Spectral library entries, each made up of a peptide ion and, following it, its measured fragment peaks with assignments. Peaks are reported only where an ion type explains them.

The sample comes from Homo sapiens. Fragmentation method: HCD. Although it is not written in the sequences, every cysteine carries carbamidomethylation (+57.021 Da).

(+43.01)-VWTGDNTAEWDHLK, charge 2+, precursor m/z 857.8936
129.102 = 5% y1-H2O
143.082 = 6% b1
147.113 = 5% y1
159.092 = 100% Imm-W
223.155 = 11% int. HL-CO
251.150 = 18% int. HL
253.094 = 4% int. DH
260.139 = 9% int. WT-CO
260.197 = 8% y2
288.134 = 8% int. WT
329.161 = 14% b2
388.147 = 4% int. TGDN
397.256 = 27% y3
439.174 = 4% int. WDH
460.184 = 5% int. WTGD
494.274 = 4% y4-H2O
512.282 = 13% y4
698.362 = 16% y5
778.348 = 5% y13-NH3(2+)
809.393 = 5% y6-H2O
827.405 = 13% y6
898.442 = 20% y7
999.487 = 11% y8
1113.533 = 12% y9
1228.559 = 7% y10
1267.568 = 6% y11-H2O
1285.581 = 31% y11
1369.610 = 6% y12-NH3
1386.628 = 27% y12
ID confidence: confident, 99%

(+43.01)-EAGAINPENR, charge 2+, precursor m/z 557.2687
145.061 = 24% a1
158.093 = 5% y1-NH3
173.056 = 75% b1
175.119 = 21% y1
200.103 = 8% int. AGA
212.103 = 6% int. NP
226.083 = 5% b2-H2O
228.134 = 8% int. IN
244.093 = 39% b2
272.137 = 6% y2-NH3
283.105 = 9% b3-H2O
289.162 = 29% y2
299.171 = 4% int. AIN
301.115 = 97% b3
341.146 = 5% int. NPE
372.152 = 28% b4
498.231 = 20% y4-NH3
515.258 = 96% y4
612.274 = 18% y5-NH3
629.301 = 100% y5
742.385 = 82% y6
813.422 = 19% y7
870.444 = 60% y8
941.481 = 53% y9
ID confidence: confident, 99%

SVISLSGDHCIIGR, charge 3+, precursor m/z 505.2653
110.072 = 35% Imm-H
158.092 = 8% y1-NH3
159.113 = 100% a2
175.119 = 44% y1
187.108 = 38% b2
232.140 = 18% y2
345.224 = 13% y3
378.203 = 11% y6(2+)
458.308 = 11% y4
464.226 = 9% y8(2+)
507.743 = 35% y9(2+)
564.284 = 20% y10(2+)
598.793 = 7% y11-H2O(2+)
607.800 = 23% y11(2+)
618.339 = 25% y5
664.342 = 6% y12(2+)
755.398 = 26% y6
927.447 = 15% y8
1014.477 = 30% y9
ID confidence: confident, 99%